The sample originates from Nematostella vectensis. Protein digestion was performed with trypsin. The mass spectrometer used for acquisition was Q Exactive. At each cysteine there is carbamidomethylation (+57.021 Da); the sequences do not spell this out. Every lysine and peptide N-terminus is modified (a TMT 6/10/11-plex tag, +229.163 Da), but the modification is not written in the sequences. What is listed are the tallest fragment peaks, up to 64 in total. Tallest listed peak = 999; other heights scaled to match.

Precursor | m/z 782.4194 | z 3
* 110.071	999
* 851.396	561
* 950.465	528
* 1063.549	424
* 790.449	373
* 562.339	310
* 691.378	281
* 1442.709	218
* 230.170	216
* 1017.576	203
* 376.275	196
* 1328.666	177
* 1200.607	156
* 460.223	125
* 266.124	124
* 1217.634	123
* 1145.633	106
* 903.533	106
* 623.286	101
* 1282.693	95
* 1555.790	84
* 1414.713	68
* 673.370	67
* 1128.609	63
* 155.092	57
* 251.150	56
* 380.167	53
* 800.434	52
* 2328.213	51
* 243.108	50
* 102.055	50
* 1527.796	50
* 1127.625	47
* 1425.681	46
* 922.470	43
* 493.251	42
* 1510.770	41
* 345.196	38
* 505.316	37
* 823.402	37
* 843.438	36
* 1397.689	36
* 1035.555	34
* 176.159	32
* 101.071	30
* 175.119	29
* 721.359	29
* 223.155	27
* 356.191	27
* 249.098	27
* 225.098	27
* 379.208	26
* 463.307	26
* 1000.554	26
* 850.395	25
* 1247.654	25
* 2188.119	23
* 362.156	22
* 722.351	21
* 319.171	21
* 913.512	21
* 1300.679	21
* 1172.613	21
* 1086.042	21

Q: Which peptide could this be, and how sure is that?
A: DDYVEVLHQNIVEGEK - 99%

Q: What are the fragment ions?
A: 376.275 [y1+] | 505.316 [y2+] | 562.339 [y3+] | 691.378 [y4+] | 790.449 [y5+] | 903.533 [y6+] | 1017.576 [y7+] | 1145.633 [y8+] | 1282.693 [y9+] | 345.196 [b1+] | 460.223 [b2+] | 623.286 [b3+] | 722.351 [b4+] | 851.396 [b5+] | 950.465 [b6+] | 1063.549 [b7+] | 1200.607 [b8+] | 1328.666 [b9+] | 1442.709 [b10+] | 1555.790 [b11+] | 673.370 [y4-H2O+] | 1000.554 [y7-NH3+] | 1127.625 [y8-H2O+] | 1128.609 [y8-NH3+] | 1425.681 [b10-NH3+] | 823.402 [a5+] | 922.470 [a6+] | 1035.555 [a7+] | 1172.613 [a8+] | 1300.679 [a9+] | 1414.713 [a10+] | 1527.796 [a11+] | 223.155 [internal LH-CO] | 243.108 [internal QN] | 251.150 [internal LH] | 266.124 [internal HQ] | 356.191 [internal QNI] | 379.208 [internal LHQ] | 380.167 [internal HQN] | 493.251 [internal LHQN] | 101.071 [imm(Q)] | 102.055 [imm(E)] | 110.071 [imm(H)] | 230.170 [intact tag]

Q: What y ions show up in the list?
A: y1, y2, y3, y4, y5, y6, y7, y8 and y9.

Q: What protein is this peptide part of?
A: Metalloendopeptidase (NEMVEDRAFT_v1g97871, A7RYJ3), residues 115 to 130 (not unique: other genes encoding it, 1).

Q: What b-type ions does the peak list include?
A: b1, b2, b3, b4, b5, b6, b7, b8, b9, b10 and b11.